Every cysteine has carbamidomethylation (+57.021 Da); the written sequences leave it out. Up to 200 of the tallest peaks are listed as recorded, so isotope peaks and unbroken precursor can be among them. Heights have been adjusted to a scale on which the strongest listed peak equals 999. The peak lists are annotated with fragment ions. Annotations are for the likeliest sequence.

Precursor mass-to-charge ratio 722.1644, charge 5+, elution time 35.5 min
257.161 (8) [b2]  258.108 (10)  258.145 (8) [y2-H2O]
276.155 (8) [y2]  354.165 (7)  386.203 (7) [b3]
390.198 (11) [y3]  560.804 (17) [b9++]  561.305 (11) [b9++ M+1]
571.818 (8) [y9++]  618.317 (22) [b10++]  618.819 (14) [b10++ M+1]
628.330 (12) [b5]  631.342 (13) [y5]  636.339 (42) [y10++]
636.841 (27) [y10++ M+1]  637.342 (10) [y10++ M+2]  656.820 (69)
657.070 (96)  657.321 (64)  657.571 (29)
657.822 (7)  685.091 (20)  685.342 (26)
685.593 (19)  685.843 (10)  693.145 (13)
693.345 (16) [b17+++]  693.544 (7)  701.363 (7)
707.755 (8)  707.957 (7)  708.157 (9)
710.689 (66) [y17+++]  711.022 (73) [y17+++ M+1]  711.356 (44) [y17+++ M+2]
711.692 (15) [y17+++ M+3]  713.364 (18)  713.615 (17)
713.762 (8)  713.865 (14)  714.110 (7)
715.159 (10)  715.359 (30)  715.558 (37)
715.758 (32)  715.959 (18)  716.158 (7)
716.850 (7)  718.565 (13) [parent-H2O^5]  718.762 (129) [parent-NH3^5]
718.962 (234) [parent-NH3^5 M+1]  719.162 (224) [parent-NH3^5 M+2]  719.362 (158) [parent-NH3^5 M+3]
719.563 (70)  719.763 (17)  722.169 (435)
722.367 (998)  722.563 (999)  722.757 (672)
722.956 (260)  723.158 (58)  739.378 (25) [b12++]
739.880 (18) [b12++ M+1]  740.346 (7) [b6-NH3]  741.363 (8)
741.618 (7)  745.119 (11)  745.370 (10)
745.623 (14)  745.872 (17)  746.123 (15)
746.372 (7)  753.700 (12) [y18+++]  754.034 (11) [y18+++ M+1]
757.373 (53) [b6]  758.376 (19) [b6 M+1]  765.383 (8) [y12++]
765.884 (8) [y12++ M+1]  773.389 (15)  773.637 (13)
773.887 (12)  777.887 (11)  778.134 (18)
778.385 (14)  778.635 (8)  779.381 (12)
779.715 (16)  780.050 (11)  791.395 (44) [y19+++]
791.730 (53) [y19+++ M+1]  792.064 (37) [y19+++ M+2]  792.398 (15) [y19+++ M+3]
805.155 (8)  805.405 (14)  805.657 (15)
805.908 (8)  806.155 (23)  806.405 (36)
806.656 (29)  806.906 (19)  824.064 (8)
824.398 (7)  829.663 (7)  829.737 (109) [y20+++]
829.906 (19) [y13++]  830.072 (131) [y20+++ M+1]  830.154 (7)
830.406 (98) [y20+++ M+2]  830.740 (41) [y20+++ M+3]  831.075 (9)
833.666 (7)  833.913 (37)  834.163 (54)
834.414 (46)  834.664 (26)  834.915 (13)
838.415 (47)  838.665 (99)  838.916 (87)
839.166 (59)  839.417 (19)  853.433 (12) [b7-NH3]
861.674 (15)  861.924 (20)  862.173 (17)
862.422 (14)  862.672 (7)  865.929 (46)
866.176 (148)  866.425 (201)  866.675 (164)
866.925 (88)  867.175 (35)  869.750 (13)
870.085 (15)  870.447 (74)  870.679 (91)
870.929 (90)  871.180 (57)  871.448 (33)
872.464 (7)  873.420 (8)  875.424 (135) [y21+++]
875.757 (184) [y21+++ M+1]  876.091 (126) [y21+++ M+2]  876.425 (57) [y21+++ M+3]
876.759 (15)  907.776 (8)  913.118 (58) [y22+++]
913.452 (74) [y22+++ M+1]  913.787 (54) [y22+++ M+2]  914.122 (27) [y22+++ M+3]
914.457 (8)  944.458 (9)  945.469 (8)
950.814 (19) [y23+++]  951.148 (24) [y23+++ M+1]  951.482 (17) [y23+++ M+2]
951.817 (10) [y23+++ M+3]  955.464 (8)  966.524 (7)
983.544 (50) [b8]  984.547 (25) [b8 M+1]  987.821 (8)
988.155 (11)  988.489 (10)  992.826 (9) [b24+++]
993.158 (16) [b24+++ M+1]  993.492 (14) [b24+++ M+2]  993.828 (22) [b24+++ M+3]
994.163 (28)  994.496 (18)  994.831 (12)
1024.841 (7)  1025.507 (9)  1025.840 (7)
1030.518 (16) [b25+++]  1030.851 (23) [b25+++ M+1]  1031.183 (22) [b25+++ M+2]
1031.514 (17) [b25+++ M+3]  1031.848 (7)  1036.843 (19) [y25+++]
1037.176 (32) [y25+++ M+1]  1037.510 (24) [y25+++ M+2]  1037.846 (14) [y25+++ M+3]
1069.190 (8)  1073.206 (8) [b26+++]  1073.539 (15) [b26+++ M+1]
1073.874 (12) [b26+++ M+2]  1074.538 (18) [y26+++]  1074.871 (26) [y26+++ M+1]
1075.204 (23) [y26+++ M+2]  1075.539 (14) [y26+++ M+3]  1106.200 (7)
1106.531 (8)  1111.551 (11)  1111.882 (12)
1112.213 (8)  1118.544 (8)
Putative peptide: KQELEEILHDLESRVEEEEERNQILQNEK
Reliability: 99%
PTMs: none; Precursor error: +1.3 ppm; Protein: Myosin-10 (MYH10, P35580); Location: 917-945; Organism: Homo sapiens; Observed mass: 3605.786 Da; Order not fixed by the main ion series: K1-Q2, S13-E16, R21-I24, E28-K29

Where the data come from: The sample derives from Homo sapiens. Sample conditions: strain: HEK293T; material: cells; treatment: control immunoprecipitation. Enzyme used for proteolysis: trypsin. Fragmentation | HCD.